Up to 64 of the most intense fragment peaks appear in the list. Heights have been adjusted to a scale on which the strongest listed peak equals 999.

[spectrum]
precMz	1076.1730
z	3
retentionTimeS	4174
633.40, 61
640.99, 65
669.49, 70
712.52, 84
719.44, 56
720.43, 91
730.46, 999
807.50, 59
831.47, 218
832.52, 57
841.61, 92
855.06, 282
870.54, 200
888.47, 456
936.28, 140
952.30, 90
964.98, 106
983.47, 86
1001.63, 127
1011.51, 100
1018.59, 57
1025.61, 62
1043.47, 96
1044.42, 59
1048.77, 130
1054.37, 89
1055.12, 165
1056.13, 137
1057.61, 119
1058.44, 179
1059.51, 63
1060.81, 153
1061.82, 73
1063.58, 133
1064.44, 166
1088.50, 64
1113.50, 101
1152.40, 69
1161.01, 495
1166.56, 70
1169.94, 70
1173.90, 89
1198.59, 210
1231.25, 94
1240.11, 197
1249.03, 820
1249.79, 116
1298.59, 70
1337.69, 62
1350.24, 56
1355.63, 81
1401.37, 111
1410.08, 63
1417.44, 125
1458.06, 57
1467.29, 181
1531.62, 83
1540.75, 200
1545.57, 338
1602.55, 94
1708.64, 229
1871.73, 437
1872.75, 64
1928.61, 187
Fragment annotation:
633.40: y5+
730.46: y6+ +P
831.47: y7+ +T
888.47: y8+ +G
1001.63: y9+ +I
1088.50: y10+ +S
1298.59: y12+ +PI
1355.63: y13+ +G
841.61: y15++ +YY
720.43: b7+
807.50: b8+ +S
1231.25: b11+ +NYM[Oxidation]
1417.44: b13+ +DA
1545.57: b14+ +Q
1708.64: b15+ +Y
855.06: b15++
1871.73: b16+ +Y
936.28: b16++
1928.61: b17+ +G
964.98: b17++
1113.50: b20++ +PIS
1169.94: b21++ +I
1198.59: b22++ +G
1249.03: b23++ +T
1410.08: b26++ +PPQ
1467.29: b27++ +N
1540.75: b28++ +F
870.54: y8-H2O+
983.47: y9-H2O+
1350.24: y24-H2O++
1161.01: b21-H2O++
1240.11: b23-H2O++
1401.37: b26-H2O++
1458.06: b27-H2O++
1531.62: b28-H2O++
832.52: y7+ isotope
1872.75: b16+ isotope
Call: GPEPEPLSNYM[Oxidation]DAQYYGPISIGTPPQNFK
P(correct): 99%
PTMs: oxidation on M11 | Chemical formula: C146H212N34O47S | Monoisotopic mass: 3225.4965 Da | Explained intensity: 73% | Measured neutral mass: 3225.497 Da | Termini: one end was not made by the enzyme | Residues the ladder does not order: G1-L7, N9-M11, D12-A13, P18-I19, P25-Q26

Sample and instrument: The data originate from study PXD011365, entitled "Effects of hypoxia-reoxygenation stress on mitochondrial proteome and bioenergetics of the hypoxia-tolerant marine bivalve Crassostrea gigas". organism=Magallana gigas. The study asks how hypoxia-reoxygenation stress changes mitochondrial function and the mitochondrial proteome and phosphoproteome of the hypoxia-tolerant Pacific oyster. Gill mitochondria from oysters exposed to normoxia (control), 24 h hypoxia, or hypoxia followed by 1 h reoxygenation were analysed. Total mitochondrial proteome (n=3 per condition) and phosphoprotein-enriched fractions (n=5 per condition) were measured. The sample: material: gill mitochondria. Digestion: trypsin. Acquired with CID fragmentation. Low-resolution MS/MS; allow 0.5 m/z on fragment masses.